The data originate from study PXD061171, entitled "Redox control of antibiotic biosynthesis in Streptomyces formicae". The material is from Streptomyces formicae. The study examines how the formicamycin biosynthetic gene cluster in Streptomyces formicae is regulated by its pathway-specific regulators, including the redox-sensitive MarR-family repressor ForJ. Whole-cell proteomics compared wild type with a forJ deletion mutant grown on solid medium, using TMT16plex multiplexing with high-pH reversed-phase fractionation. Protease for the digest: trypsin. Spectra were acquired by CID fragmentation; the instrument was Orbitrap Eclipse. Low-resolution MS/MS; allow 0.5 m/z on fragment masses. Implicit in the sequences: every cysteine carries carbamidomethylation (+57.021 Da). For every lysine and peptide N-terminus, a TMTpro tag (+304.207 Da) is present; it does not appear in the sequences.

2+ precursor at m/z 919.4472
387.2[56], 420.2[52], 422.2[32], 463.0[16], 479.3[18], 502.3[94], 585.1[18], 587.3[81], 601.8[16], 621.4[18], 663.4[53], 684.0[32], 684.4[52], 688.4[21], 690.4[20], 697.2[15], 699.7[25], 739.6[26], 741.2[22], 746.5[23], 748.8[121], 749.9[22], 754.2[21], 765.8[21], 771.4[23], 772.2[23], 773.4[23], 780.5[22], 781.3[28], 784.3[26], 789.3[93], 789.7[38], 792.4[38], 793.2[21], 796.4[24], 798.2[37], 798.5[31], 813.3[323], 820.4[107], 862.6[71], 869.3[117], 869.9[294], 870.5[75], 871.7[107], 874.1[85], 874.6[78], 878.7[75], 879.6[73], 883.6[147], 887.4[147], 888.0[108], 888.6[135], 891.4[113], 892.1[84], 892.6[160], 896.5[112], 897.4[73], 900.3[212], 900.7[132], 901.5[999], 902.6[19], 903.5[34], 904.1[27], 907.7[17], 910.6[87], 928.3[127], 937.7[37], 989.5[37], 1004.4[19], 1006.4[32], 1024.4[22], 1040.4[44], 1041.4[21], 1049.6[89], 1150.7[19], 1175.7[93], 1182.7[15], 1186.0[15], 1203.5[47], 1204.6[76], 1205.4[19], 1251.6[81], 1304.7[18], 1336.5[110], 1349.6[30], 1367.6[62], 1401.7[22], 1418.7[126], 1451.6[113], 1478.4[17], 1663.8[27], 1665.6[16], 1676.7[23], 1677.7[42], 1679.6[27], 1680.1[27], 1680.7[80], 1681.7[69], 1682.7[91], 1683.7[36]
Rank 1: DNEWAETADDVLR (confidence 99%)
PTMs: only the fixed ones
Chemical formula: C72[13C]7H121N19[15N]2O29
Error: -0.9 ppm
Species: Streptomyces formicae
Measured neutral mass: 1836.880 Da
Labelled peaks:
* 387.2 = y3
* 420.2 = b1
* 502.3 = y4
* 663.4 = b3
* 688.4 = y6
* 771.4 = y7-H2O
* 789.3 = y7
* 903.5 = b5-NH3
* 910.6 = parent-H2O^2
* 989.5 = y9
* 1049.6 = b6
* 1175.7 = y10
* 1203.5 = b8-H2O
* 1204.6 = b8-NH3
* 1205.4 = b8-NH3+i
* 1336.5 = b9
* 1401.7 = y12-NH3
* 1418.7 = y12
* 1451.6 = b10
* 1663.8 = b12